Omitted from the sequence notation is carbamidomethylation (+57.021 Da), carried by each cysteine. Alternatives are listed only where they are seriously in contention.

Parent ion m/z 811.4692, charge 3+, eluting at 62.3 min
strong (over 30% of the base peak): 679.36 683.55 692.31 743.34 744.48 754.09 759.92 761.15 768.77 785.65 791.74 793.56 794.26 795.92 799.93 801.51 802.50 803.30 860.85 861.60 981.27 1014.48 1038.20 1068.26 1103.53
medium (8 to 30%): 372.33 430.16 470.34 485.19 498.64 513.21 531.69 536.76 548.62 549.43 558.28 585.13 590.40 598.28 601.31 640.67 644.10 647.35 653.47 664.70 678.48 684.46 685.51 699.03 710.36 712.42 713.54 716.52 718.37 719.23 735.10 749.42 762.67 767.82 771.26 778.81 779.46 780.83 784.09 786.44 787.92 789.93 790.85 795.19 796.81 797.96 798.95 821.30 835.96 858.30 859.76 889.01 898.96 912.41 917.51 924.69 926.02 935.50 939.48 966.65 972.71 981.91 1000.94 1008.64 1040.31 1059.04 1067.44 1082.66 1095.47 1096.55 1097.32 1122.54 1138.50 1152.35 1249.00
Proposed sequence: GVAAGDQLISGVNAPIKAGNTLPLR
Certainty: 0.98
Runners-up: none found
Mods: none
Precursor error: +12.8 ppm
Bonds covered: 5 of 24
Order taken from the database: G1-A3, A4-D6, Q7-S10, G11-P15, I16-G19, N20-R25
Annotation:
713.54  y6
1082.66  y10
981.91  y19(2+)
1103.53  y22(2+)
912.41  b10
860.85  b19(2+) or y17(2+)
917.51  b20(2+) or y18(2+)

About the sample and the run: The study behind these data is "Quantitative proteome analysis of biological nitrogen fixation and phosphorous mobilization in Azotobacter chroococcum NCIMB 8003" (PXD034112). Conditions of this sample: organism: Azotobacter chroococcum; strain: NCIMB 8003; material: cells. Peptides were generated by digestion with trypsin. Fragment spectra were generated by CID and measured on Orbitrap Fusion. Fragment m/z values are accurate only to about 0.5.